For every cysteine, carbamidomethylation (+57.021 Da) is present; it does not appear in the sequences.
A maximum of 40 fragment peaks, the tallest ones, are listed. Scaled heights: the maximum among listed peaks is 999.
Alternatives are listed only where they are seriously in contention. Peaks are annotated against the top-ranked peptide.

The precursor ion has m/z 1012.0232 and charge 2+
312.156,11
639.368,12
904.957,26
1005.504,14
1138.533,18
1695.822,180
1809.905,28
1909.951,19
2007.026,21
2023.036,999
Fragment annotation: 1138.533 = y10 | 1695.822 = y15 | 904.957 = y16^2 | 1909.951 = y17 | 639.368 = b6 | 2023.036 = p
Matches:
  ITLPVDFVTADKFDENAK (prob. 90%)
Modifications: none
Precursor mass error: +0.4 ppm
Explained intensity: 94%
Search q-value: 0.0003
From protein: Phosphoglycerate kinase 1 (Pgk1, P09411)
Protein positions: 280-297
Protein's organism: Mus musculus
Observed mass: 2022.032 Da
Order taken from the database: P4-D6, F7-V8, T9-K18

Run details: The biological material was derived from Mus musculus. The study examines the role of Lima1 in mouse embryos and pluripotent stem cells, including its control by the naive pluripotency circuit and its function in membrane blebbing and mitochondrial energetics. This proteomics dataset identifies potential Lima1 interactors by proximity-dependent biotinylation followed by enrichment of biotinylated peptides. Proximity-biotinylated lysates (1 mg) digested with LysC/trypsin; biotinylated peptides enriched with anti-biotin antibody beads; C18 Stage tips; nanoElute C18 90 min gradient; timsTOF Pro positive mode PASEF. Sample conditions: treatment: proximity-dependent biotinylation of Lima1 interactors; extract: anti-biotin antibody enrichment of biotinylated peptides. Proteins were proteolysed with trypsin. These spectra were measured on timsTOF Pro. Where isotope peaks gave a fragment's charge, it was converted to its singly charged m/z.